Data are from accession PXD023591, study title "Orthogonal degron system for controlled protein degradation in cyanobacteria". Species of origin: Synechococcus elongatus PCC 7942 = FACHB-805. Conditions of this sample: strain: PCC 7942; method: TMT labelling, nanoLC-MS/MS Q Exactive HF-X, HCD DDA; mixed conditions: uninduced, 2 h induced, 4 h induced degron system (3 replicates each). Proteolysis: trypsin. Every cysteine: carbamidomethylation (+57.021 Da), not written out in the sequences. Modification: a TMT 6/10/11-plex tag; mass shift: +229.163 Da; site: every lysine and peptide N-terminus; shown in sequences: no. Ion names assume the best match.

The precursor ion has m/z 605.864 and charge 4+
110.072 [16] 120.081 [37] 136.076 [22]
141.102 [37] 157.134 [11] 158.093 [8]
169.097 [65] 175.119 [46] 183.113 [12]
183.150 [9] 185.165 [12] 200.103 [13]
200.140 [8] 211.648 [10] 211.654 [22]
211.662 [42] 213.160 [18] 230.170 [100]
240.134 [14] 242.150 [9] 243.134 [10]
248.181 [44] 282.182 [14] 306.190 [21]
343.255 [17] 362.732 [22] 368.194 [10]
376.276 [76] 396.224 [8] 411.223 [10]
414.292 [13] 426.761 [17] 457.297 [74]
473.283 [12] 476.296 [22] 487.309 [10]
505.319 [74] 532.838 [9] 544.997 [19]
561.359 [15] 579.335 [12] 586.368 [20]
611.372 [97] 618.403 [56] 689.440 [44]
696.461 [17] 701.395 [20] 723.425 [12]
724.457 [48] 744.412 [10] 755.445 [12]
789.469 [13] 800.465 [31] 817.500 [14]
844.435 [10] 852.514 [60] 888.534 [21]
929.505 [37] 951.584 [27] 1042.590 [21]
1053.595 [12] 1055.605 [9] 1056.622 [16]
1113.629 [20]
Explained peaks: 376.276: y1, 505.319: y2, 618.403: y3, 689.440: y4, 817.500: y5, 888.534: y6, 1056.622: y8, 343.255: b1, 457.297: b2, 611.372: b4, 724.457: b5, 852.514: b6, 951.584: b7, 487.309: y2-H2O, 800.465: y5-NH3, 696.461: a5, 141.102: internal PA-CO, 169.097: internal PA, 185.165: internal VI-CO, 200.103: internal AQ, 213.160: internal VI, 240.134: internal PAA, 242.150: internal LQ, 243.134: internal LE, 368.194: internal PAAQ, 396.224: internal PGLQ, 230.170: intact tag
Shortlist:
1) LNPGLQVIVSNPAAQALEK, 0.99
Mods: only the fixed ones
Monoisotopic mass: 2419.4204 Da
Matched intensity: 59%
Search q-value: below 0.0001
Observed mass: 2419.427 Da